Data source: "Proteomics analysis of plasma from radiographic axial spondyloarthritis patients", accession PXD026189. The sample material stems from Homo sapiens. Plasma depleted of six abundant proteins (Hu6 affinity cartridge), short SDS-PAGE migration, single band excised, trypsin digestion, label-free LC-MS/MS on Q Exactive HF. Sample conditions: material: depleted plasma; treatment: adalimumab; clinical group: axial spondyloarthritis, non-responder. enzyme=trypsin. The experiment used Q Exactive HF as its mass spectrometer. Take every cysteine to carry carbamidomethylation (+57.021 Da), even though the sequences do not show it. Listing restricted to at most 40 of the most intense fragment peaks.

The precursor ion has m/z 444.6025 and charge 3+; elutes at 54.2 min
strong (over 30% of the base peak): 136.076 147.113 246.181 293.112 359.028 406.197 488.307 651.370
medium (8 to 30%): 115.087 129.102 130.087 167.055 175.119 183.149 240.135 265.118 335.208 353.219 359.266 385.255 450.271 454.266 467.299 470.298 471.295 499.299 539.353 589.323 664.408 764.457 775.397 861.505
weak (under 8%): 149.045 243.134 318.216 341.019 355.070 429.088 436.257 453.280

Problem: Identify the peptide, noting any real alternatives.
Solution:
1. QKLTPLYELVK: very strong

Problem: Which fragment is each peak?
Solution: [(651.370, "y5"), (136.076, "imm Y"), (293.112, "int. YE"), (406.197, "int. LYE"), (147.113, "y1"), (488.307, "y4"), (246.181, "y2"), (359.266, "y3"), (129.102, "y1-H2O"), (454.266, "b4-NH3"), (764.457, "y6"), (471.295, "b4"), (130.087, "y1-NH3"), (861.505, "y7"), (353.219, "b3-NH3"), (240.135, "b2-NH3"), (470.298, "y4-H2O"), (265.118, "int. YE-CO"), (664.408, "b6-NH3"), (453.280, "b4-H2O"), (243.134, "int. EL")]

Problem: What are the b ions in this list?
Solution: b4.

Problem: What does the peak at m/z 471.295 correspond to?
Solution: The annotation at m/z 471.295 is b4, which stands for the first 4 residues (QKLT), charge 1+.